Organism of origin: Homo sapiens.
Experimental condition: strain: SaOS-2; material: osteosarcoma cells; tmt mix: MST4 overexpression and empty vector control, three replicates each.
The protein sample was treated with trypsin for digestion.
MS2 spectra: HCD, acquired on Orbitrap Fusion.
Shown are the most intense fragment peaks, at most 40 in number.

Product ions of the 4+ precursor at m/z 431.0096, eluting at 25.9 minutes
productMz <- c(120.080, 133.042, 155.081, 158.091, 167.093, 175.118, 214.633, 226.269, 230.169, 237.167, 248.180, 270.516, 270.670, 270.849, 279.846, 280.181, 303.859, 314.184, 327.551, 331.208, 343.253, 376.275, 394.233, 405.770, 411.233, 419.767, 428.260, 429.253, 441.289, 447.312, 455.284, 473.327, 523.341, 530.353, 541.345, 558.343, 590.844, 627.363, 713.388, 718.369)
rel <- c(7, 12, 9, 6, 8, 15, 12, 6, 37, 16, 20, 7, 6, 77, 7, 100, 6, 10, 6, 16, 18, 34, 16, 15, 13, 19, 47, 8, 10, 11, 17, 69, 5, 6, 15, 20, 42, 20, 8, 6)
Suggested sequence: (+229.16)-K(+229.16)GH(+57.02)AVGDIPGVR - favoured, 75%; else another sequence or form - outside chance, 25%
Precursor neutral mass: 1720.009 Da
What each peak is: 155.081 is internal PG | 158.091 is y_1-NH3 | 175.118 is y_1 | 214.633 is y_4++ | 230.169 is tag ion | 280.181 is b_3+++ | 303.859 is b_4+++ | 314.184 is y_3-NH3 | 331.208 is y_3 | 394.233 is b_7+++ | 411.233 is y_4-NH3 | 419.767 is b_3++ | 428.260 is y_4 | 455.284 is b_4++ | 541.345 is y_5 | 590.844 is b_7++ | 713.388 is y_7